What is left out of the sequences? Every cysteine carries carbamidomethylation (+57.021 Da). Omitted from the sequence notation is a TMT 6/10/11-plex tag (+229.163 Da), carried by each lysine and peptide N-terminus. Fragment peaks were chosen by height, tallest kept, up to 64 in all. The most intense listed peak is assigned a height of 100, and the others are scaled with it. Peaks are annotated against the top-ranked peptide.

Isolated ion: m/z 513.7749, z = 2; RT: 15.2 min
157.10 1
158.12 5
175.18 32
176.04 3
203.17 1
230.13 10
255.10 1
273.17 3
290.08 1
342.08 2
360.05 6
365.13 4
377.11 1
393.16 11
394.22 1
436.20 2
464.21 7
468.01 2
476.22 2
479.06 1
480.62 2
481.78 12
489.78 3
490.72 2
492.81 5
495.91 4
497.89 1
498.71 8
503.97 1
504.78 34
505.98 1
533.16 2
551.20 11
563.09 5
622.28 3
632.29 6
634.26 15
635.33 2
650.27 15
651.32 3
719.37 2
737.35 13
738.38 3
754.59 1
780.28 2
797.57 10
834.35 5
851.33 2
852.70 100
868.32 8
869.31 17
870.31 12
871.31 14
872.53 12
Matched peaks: y1 (175.18), y2 (290.08), y3 (377.11), y4 (476.22), y5 (563.09), y6 (634.26), b1 (393.16), b2 (464.21), b3 (551.20), b4 (650.27), b5 (737.35), y1-NH3 (158.12), y3-NH3 (360.05), b3-H2O (533.16), b4-H2O (632.29), b6-H2O (834.35), a1 (365.13), a4 (622.28), precursor-H2O++ (504.78), b1 iso1 (394.22), y6 iso1 (635.33), b4 iso1 (651.32), b5 iso1 (738.38)
Leading candidate: YASVSDR (very high, 99%)
PTMs: only the fixed ones | Molecular formula: C41[13C]4H72N11[15N]O15 | Calculated mass: 1025.5345 Da | Protein: WASH complex subunit 5 (Washc5, Q8C2E7) | Residues: 330-336 | Organism: Mus musculus | Order not fixed by the main ion series: none

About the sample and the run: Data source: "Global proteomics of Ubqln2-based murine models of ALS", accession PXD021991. The study's record names Homo sapiens and Mus musculus. Recorded for this sample: material: hippocampus; tmt channels: Ubqln2 knockout and wild type littermates mixed; method: TMT10-plex SPS-MS3, Orbitrap Fusion; fraction: 11. Proteolysis was carried out with trypsin. The experiment used CID for fragmentation. Fragment m/z values are accurate only to about 0.5.